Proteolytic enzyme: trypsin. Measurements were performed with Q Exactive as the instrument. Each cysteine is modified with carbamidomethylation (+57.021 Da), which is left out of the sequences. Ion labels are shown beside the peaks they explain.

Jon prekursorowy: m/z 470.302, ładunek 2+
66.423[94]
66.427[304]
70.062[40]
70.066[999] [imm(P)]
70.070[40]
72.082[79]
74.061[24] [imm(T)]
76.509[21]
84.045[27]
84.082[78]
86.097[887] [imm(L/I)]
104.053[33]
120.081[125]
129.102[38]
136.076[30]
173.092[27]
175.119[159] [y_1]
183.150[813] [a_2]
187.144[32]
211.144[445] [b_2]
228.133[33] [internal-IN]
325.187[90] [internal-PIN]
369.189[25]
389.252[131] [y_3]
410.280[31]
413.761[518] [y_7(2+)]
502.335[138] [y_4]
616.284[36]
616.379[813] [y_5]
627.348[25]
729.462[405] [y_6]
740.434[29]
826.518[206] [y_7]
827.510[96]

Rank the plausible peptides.
  LPINITIR: 90%

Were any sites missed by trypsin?
No missed sites.

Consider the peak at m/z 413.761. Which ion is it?
For m/z 413.761, the assignment is y_7(2+): the last 7 residues (PINITIR), charge 2+.

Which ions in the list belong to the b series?
b2.